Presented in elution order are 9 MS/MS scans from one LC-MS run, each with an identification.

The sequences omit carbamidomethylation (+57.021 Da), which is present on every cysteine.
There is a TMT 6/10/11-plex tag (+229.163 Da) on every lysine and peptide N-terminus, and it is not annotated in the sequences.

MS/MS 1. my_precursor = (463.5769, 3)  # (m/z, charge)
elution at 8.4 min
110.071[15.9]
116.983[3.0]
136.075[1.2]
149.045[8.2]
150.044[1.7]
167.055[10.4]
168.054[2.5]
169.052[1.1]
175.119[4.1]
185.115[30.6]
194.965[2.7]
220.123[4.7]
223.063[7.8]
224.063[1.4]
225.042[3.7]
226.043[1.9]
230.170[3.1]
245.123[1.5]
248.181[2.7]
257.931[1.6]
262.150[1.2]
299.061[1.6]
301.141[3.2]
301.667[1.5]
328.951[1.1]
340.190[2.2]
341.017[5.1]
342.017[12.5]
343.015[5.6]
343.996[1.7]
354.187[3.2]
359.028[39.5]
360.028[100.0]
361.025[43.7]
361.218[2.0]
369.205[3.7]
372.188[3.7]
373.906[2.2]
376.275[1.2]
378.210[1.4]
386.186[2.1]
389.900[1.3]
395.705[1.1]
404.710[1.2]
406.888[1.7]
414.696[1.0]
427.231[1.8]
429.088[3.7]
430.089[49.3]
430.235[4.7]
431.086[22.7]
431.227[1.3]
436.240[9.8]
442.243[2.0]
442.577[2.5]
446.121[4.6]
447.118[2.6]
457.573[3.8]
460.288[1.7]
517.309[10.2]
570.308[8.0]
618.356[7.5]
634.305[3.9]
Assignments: {"175.119": "y1+", "262.150": "y2+", "361.218": "y3+", "460.288": "y4+", "517.309": "y5+", "618.356": "y6+", "378.210": "y7++", "634.305": "b4+", "386.186": "b5++", "245.123": "y2-NH3+", "369.205": "y7-H2O++", "430.235": "b2-H2O+", "570.308": "b4-CH4SO+", "442.243": "prec-CH4SO+++", "457.573": "prec-H2O+++", "110.071": "H immonium", "230.170": "intact tag", "442.577": "prec-CH4SO+++ isotope"}
Potential peptides:
#1 M(ox)AADHTGVVSR (90%)
Formula: C54[13C]4H98N17[15N]O19S
Precursor error: +0.6 ppm
Matched intensity: 16%
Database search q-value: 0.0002

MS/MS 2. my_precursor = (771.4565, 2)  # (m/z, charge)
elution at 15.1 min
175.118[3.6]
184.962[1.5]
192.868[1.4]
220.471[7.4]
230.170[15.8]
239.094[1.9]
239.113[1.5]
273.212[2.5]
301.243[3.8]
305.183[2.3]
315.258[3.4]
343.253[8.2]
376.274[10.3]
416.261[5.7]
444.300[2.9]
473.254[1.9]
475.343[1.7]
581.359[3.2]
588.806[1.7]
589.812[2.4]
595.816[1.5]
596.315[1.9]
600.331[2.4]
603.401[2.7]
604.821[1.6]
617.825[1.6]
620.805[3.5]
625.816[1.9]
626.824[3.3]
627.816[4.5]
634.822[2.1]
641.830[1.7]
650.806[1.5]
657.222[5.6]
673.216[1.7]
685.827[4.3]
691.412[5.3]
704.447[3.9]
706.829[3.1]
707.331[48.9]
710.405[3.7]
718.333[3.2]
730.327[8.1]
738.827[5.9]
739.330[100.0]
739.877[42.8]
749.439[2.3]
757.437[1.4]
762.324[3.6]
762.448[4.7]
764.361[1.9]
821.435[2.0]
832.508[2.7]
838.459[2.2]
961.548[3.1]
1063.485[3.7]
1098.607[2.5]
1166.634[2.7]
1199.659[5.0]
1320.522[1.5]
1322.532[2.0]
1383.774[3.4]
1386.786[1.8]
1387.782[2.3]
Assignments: {"376.274": "y1+", "475.343": "y2+", "603.401": "y4+", "704.447": "y5+", "832.508": "y6+", "961.548": "y7+", "1098.607": "y8+", "1199.659": "y9+", "600.331": "y9++", "343.253": "b1+", "444.300": "b2+", "581.359": "b3+", "710.405": "b4+", "838.459": "b5+", "1166.634": "b9+", "821.435": "b5-NH3+", "315.258": "a1+", "762.448": "prec-H2O++", "230.170": "intact tag"}
Potential peptides:
#1 ITHEQTGAVK (99%)
Formula: C62[13C]8H118N16[15N]2O20
Precursor error: +0.4 ppm
Matched intensity: 21%
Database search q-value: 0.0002

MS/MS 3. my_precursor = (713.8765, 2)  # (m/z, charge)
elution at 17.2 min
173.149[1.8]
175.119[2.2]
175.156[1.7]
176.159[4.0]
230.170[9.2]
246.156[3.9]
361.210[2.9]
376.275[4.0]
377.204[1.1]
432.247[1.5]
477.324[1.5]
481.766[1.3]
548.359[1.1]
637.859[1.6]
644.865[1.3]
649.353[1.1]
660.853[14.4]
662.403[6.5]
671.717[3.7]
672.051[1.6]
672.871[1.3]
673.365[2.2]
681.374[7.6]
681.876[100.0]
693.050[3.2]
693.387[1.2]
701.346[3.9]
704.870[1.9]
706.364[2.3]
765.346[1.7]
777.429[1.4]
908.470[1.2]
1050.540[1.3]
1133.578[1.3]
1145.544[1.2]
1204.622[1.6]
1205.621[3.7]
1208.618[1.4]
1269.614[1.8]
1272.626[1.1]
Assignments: {"376.275": "y1+", "477.324": "y2+", "548.359": "y3+", "662.403": "y4+", "777.429": "y5+", "908.470": "y6+", "1050.540": "y8+", "377.204": "b1+", "765.346": "b5+", "701.346": "b5-CH4SO+", "681.876": "prec-CH4SO++", "704.870": "prec-H2O++", "230.170": "intact tag"}
Potential peptides:
#1 M(ox)AAMDNATK (85%)
#2 another sequence or form (15%)
Formula: C53[13C]8H105N13[15N]2O19S2
Precursor error: +1.6 ppm
Matched intensity: 65%
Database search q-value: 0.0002

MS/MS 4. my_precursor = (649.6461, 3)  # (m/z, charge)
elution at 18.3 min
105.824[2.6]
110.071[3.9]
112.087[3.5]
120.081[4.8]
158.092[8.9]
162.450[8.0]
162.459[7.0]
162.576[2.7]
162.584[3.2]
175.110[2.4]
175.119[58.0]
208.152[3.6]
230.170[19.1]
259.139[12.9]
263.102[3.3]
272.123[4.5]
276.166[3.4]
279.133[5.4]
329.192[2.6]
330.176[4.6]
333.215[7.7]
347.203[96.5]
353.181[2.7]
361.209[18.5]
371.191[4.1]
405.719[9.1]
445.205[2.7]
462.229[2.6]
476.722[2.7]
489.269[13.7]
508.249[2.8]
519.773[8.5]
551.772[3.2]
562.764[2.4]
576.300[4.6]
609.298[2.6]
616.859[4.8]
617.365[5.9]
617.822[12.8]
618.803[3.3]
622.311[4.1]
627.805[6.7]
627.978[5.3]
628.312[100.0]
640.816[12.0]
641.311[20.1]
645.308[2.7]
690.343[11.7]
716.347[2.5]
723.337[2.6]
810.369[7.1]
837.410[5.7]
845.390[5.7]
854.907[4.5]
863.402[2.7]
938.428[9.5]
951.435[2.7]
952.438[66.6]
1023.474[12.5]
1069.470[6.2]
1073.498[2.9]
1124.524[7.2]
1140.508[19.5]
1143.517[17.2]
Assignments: {"175.119": "y1+", "508.249": "y4+", "645.308": "y5+", "716.347": "y6+", "845.390": "y7+", "1073.498": "y9+", "551.772": "b7++", "158.092": "y1-NH3+", "628.312": "prec-CH4SO+++", "110.071": "H immonium", "112.087": "R-NH3 immonium", "120.081": "F immonium", "230.170": "intact tag"}
Potential peptides:
#1 M(ox)RPEDLDEAHAFDR (90%)
Formula: C79[13C]4H128N23[15N]O28S
Precursor error: +0.5 ppm
Matched intensity: 31%
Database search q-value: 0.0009
Apparently also in the isolation window: MQSNFDATR (2+, m/z 649.82): y2+ 276.166, y3+ 347.203, y4+ 462.229, b2+ 489.269, b3+ 576.300, y5+ 609.298, b4+ 690.343, y6+ 723.337, y7+ 810.369, b5+ 837.410, y8+ 938.428, b6+ 952.438, b7+ 1023.474, b8+ 1124.524

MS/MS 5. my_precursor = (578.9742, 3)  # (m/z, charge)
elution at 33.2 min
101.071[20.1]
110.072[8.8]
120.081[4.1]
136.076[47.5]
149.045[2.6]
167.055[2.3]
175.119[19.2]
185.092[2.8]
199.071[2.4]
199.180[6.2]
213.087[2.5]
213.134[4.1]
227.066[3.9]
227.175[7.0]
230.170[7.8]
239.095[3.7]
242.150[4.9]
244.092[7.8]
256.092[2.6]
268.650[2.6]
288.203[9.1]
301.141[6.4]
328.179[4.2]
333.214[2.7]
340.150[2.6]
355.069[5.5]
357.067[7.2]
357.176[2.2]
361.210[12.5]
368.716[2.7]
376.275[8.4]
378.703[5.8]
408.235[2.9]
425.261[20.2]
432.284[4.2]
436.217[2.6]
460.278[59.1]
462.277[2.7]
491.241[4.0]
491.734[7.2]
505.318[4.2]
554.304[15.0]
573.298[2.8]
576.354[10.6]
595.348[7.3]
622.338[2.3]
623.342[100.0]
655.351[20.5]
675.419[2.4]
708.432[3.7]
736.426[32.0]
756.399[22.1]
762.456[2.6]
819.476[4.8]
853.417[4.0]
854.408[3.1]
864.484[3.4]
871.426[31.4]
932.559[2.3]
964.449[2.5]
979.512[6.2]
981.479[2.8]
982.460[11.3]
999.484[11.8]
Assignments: {"175.119": "y1+", "288.203": "y2+", "425.261": "y3+", "213.134": "y3++", "554.304": "y4+", "655.351": "y5+", "328.179": "y5++", "756.399": "y6+", "378.703": "y6++", "871.426": "y7+", "436.217": "y7++", "999.484": "y8+", "361.210": "b1+", "460.278": "b2+", "623.342": "b3+", "736.426": "b4+", "864.484": "b5+", "979.512": "b6+", "408.235": "y3-NH3+", "268.650": "y4-H2O++", "853.417": "y7-H2O+", "981.479": "y8-H2O+", "982.460": "y8-NH3+", "491.241": "y8-H2O++", "491.734": "y8-NH3++", "333.214": "a1+", "432.284": "a2+", "595.348": "a3+", "708.432": "a4+", "573.298": "prec-NH3+++", "242.150": "int(LQ)", "244.092": "int(QD)", "357.176": "int(LQD)", "101.071": "Q immonium", "110.072": "H immonium", "136.076": "Y immonium", "230.170": "intact tag"}
Potential peptides:
#1 MVYLQDTTEHLR (99%)
Formula: C73[13C]4H124N19[15N]O23S
Precursor error: +2.0 ppm
Matched intensity: 83%
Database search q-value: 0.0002

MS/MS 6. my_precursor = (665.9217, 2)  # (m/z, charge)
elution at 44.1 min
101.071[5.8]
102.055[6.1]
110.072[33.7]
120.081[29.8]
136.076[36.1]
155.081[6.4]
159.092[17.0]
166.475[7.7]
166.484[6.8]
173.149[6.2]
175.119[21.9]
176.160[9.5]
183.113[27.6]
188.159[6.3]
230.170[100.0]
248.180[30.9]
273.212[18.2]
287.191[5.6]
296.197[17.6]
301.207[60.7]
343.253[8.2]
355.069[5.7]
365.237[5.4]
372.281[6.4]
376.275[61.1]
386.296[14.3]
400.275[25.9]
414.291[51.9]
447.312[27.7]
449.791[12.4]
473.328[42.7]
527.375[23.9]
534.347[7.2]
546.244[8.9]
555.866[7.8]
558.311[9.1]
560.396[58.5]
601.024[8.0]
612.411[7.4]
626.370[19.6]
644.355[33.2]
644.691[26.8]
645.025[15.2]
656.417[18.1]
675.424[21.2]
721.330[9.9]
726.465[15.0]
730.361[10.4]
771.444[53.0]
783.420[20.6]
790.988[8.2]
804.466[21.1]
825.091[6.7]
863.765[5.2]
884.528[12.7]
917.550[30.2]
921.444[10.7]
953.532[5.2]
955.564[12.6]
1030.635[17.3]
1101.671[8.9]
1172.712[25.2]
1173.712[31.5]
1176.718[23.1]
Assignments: {"376.275": "y1+", "447.312": "y2+", "560.396": "y3+", "675.424": "y4+", "804.466": "y5+", "917.550": "y6+", "1030.635": "y7+", "301.207": "b1+", "414.291": "b2+", "527.375": "b3+", "656.417": "b4+", "771.444": "b5+", "884.528": "b6+", "955.564": "b7+", "273.212": "a1+", "386.296": "a2+", "102.055": "E immonium", "230.170": "intact tag"}
Potential peptides:
#1 AILEDLAK (99%)
Formula: C55[13C]8H109N11[15N]2O17
Precursor error: +1.1 ppm
Matched intensity: 47%
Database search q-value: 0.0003

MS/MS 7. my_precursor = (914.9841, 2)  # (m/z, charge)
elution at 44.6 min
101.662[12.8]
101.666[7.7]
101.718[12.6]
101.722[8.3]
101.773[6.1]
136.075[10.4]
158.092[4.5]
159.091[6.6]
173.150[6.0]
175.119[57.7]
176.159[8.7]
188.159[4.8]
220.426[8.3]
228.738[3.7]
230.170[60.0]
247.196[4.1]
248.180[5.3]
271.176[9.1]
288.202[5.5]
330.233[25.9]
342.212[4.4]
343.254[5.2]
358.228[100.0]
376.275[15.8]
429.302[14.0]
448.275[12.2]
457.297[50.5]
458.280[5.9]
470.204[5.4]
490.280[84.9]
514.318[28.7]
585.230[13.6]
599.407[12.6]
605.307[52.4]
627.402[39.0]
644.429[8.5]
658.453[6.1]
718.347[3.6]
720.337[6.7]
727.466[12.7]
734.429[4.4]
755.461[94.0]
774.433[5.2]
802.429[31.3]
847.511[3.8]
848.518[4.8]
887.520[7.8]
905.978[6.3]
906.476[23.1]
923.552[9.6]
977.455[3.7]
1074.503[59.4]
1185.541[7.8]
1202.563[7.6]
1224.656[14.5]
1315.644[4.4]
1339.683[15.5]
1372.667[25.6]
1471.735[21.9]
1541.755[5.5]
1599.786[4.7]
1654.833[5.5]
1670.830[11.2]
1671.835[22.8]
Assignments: {"175.119": "y1+", "288.202": "y2+", "490.280": "y4+", "605.307": "y5+", "720.337": "y6+", "977.455": "y8+", "1074.503": "y9+", "1202.563": "y10+", "1315.644": "y11+", "1372.667": "y12+", "1471.735": "y13+", "358.228": "b1+", "457.297": "b2+", "514.318": "b3+", "627.402": "b4+", "755.461": "b5+", "923.552": "b7+", "1224.656": "b9+", "1339.683": "b10+", "1541.755": "b12+", "1654.833": "b13+", "158.092": "y1-NH3+", "271.176": "y2-NH3+", "342.212": "y3-NH3+", "1185.541": "y10-NH3+", "330.233": "a1+", "429.302": "a2+", "599.407": "a4+", "727.466": "a5+", "905.978": "prec-H2O++", "906.476": "prec-NH3++", "470.204": "int(PAWD)", "585.230": "int(PAWDD)", "159.091": "W immonium", "230.170": "intact tag"}
Potential peptides:
#1 QVGLQPAWDDMAIR (99%)
Formula: C78[13C]4H130N21[15N]O23S
Precursor error: +1.8 ppm
Matched intensity: 78%
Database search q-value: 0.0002

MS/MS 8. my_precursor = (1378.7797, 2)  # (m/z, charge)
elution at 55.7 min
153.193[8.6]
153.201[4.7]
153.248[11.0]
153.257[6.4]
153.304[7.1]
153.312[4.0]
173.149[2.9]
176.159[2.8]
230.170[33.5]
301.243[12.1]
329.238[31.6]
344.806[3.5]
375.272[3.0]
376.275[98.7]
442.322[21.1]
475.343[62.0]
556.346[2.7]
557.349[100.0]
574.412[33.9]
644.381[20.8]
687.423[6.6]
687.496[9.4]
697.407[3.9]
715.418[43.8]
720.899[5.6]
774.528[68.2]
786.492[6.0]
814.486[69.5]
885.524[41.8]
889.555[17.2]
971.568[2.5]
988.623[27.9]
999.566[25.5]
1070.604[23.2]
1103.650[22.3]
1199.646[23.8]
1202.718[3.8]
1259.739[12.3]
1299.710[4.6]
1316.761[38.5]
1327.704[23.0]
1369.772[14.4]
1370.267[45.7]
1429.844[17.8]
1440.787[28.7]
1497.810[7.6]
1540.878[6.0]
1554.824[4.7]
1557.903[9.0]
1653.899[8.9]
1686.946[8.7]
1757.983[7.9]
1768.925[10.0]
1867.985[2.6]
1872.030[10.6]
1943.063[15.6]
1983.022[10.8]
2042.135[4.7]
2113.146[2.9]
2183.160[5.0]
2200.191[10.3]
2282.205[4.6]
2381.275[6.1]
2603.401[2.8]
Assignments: {"376.275": "y1+", "475.343": "y2+", "574.412": "y3+", "687.496": "y4+", "774.528": "y5+", "889.555": "y6+", "988.623": "y7+", "1103.650": "y8+", "1202.718": "y9+", "1259.739": "y10+", "1316.761": "y11+", "1429.844": "y12+", "1557.903": "y13+", "1686.946": "y14+", "1757.983": "y15+", "1872.030": "y16+", "1943.063": "y17+", "2042.135": "y18+", "2200.191": "y20+", "329.238": "b1+", "442.322": "b2+", "557.349": "b3+", "644.381": "b4+", "715.418": "b5+", "814.486": "b6+", "885.524": "b7+", "999.566": "b8+", "1070.604": "b9+", "1199.646": "b10+", "1327.704": "b11+", "1440.787": "b12+", "1497.810": "b13+", "1554.824": "b14+", "1653.899": "b15+", "1768.925": "b16+", "1867.985": "b17+", "1983.022": "b18+", "2282.205": "b21+", "2381.275": "b22+", "1540.878": "y13-NH3+", "697.407": "b5-H2O+", "301.243": "a1+", "687.423": "a5+", "786.492": "a6+", "971.568": "a8+", "1299.710": "a11+", "1369.772": "prec-H2O++", "1370.267": "prec-NH3++", "230.170": "intact tag"}
Potential peptides:
#1 VLDSAVANAEQLGGVDVDSLVVK (99%)
Formula: C115[13C]8H208N28[15N]2O40
Precursor error: +2.7 ppm
Matched intensity: 94%
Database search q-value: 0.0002

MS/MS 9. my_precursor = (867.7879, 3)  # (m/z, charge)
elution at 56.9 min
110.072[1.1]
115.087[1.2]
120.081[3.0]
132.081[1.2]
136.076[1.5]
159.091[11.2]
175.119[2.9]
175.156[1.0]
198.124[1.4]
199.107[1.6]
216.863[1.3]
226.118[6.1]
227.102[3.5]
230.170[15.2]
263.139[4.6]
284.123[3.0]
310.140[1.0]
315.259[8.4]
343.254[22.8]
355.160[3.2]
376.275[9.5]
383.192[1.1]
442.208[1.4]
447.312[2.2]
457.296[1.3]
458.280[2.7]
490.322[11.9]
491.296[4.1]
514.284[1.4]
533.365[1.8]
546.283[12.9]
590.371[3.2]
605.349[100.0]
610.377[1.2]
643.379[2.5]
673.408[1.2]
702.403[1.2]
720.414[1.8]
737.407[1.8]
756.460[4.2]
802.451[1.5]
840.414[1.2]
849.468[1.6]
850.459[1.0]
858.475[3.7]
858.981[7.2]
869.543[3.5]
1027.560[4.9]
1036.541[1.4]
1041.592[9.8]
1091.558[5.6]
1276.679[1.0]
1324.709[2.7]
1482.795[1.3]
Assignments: {"376.275": "y1+", "590.371": "y3+", "737.407": "y4+", "1091.558": "y7+", "546.283": "y7++", "343.254": "b1+", "457.296": "b2+", "643.379": "b3+", "756.460": "b4+", "869.543": "b5+", "1041.592": "b7+", "1324.709": "b10+", "673.408": "y4-CH4SO+", "802.451": "y5-CH4SO+", "1027.560": "y7-CH4SO+", "514.284": "y7-CH4SO++", "315.259": "a1+", "284.123": "int(PEG)", "355.160": "int(PQE)", "383.192": "int(LGDP)", "159.091": "W immonium", "230.170": "intact tag"}
Potential peptides:
#1 LNWILGDPEGWPQEM(ox)VDK (99%)
Formula: C113[13C]8H183N25[15N]2O34S
Precursor error: +2.6 ppm
Matched intensity: 42%
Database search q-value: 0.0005

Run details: The sample was obtained from Oceanidesulfovibrio marinus. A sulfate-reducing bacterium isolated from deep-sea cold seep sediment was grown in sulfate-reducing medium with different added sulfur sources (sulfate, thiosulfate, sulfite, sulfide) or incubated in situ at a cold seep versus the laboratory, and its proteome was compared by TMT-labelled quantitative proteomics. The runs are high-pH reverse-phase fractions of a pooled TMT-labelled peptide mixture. Conditions of this sample: run type: fraction series; strain: CS1; material: cells. Enzyme used for proteolysis: trypsin. The peptide ions were fragmented by HCD; the mass spectrometer was Q Exactive Plus.